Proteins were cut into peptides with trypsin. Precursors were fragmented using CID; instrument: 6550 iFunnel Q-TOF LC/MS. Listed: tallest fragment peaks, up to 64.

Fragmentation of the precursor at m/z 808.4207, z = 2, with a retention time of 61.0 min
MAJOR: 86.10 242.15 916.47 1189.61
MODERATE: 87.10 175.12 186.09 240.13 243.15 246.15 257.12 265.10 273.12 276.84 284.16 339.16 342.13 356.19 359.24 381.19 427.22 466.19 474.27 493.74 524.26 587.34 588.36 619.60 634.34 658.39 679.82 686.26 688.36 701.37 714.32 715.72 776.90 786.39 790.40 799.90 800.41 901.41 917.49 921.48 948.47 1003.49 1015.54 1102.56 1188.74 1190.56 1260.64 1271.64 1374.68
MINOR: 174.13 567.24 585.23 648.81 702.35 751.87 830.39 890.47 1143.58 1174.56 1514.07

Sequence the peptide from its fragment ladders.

Converting the precursor at m/z 808.4207 (2+) to neutral mass gives 1614.827 Da.

y fragments, read from the C-terminus, starting with one water and one proton (19.018):
y1 175.12: +156.10 = R
y3 359.24: +184.12 = a gap (could be A + L/I, in either order)
y4 474.27: +115.03 = D
y5 587.34: +113.07 = L/I
y6 658.39: +71.05 = A
y8 916.47: +258.08 = maybe E + E
y9 1015.54: +99.07 = V
y10 1102.56: +87.02 = S
y11 1189.61: +87.05 = S
y12 1260.64: +71.03 = A
y13 1374.68: +114.04 = N
Whole peptide (MH+) minus the last y ion: 241.15 = a gap (could be L/I + Q, in either order)

b series, read from the N-terminus, starting from a proton (1.007):
b2 242.15: +241.14 = a gap (could be L/I + Q, in either order)
b3 356.19: +114.04 = N
b4 427.22: +71.03 = A

Combined: {241.14}NASSV{258.08}ALD{184.12}R. These steps give only the mass of each gap. Each L may be isoleucine.

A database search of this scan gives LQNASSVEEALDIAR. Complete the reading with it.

241.14 Da is LQ, whose residues add up to 241.143.
258.08 Da is EE, whose residues add up to 258.085.
184.12 Da is IA, whose residues add up to 184.121.
Its calculated mass is 1614.821 Da, and the precursor gives 1614.827.

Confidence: very high, 99%
Peak labels: imm(L/I) at 86.10 | imm(L/I) M+1 at 87.10 | y1 at 175.12 | internal NA at 186.09 | b2 at 242.15 | b3 at 356.19 | y3 at 359.24 | b4 at 427.22 | y4 at 474.27 | y5 at 587.34 | y6 at 658.39 | y14++ at 751.87 | precursor-NH3++ at 799.90 | y8 at 916.47 | y9 at 1015.54 | y10 at 1102.56 | y11 at 1189.61 | y12 at 1260.64 | y13 at 1374.68